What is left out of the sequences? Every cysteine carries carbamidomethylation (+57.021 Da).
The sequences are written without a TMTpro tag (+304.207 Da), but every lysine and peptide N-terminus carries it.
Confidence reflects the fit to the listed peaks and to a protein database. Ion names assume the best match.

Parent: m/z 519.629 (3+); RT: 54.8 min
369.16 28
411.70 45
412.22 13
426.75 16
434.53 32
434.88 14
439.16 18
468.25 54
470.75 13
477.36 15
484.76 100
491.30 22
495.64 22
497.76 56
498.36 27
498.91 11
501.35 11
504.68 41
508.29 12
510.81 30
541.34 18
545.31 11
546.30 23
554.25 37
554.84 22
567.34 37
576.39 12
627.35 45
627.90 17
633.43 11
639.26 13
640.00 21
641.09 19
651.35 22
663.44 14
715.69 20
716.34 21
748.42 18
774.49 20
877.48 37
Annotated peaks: y3 +HGR = 369.16, y4 +V = 468.25, y5 +V = 567.34, y9++ = 491.30, b2 +AT = 477.36, b3 +V = 576.39, b4 +G = 633.43, b5 +D = 748.42, b6 +E = 877.48, b6++ = 439.16, b8++ +LV = 545.31, b10++ or y6-NH3 = 663.44
Possible peptides:
#1 ATVGDELVVHGR (99%)
Mods: only the fixed ones; Molecular formula: C61[13C]7H114N18[15N]2O21; Monoisotopic mass: 1555.8643 Da; Explained intensity: 27%; Order not shown by the fragments: A1-T2, H10-R12

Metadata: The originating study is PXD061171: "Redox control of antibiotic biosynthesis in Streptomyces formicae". Taxonomy: Streptomyces formicae. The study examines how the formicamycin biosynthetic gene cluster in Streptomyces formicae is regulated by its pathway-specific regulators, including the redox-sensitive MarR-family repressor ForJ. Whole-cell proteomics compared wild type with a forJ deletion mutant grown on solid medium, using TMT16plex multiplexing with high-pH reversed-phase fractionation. Sample details: material: whole-cell biomass; medium: SFM agar; time: 5 days growth. Cleaved with trypsin. Instrument: Orbitrap Eclipse; fragmentation: CID. MS2 resolution: low (0.5 m/z tolerance).